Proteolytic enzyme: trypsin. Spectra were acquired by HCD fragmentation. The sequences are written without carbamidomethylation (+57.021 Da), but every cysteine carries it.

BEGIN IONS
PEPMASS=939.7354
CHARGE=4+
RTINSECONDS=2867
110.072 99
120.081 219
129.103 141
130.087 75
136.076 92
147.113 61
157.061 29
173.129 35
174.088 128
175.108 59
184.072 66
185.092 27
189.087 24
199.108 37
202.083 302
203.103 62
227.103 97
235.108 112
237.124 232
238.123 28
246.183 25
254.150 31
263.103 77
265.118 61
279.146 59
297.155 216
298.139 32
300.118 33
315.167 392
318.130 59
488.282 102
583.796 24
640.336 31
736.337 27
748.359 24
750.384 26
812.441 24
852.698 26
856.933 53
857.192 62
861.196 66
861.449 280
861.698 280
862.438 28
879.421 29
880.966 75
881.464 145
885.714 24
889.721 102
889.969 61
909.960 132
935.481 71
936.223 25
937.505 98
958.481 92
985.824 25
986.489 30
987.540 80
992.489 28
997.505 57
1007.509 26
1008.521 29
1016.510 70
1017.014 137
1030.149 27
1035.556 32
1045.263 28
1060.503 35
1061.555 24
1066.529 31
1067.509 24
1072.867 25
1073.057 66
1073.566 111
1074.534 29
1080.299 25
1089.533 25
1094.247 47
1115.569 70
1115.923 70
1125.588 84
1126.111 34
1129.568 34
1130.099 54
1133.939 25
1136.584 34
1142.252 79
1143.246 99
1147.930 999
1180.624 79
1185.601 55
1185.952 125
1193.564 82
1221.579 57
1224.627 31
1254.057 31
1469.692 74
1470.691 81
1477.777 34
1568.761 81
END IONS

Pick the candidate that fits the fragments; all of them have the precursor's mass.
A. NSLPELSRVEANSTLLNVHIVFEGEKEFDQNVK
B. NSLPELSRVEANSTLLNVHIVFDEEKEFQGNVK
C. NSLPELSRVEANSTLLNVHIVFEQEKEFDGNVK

Answer: A
Matched fragment ions of the b and y series: 18 for A, 13 for B and 14 for C.

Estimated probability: 99%
Fragment annotation:
- y1, 147.113
- y2, 246.183
- y4, 488.282
- y6, 750.384
- y7, 879.421
- y8, 1007.509
- y10, 1193.564
- y12, 1469.692
- y13, 1568.761
- y15 2+, 909.960
- y17 2+, 1016.510
- y18 2+, 1073.057
- y29 3+, 1115.569
- y30 3+, 1147.930
- y30 4+, 861.196
- y31 3+, 1185.601
- b2, 202.083
- b3, 315.167
- b10, 1125.588
- y1-H2O, 129.103
- y1-NH3, 130.087
- b2-H2O, 184.072
- b3-H2O, 297.155
- b3-NH3, 298.139
- a2, 174.088
- precursor-NH3 4+, 935.481
- internal ST, 189.087
- internal PE-CO, 199.108
- internal PE, 227.103
- internal FD-CO, 235.108
- internal FD, 263.103
- imm. H, 110.072
- imm. F, 120.081
- y8 13C, 1008.521
- y17 2+ 13C, 1017.014
- y18 2+ 13C, 1073.566
- y12 13C, 1470.691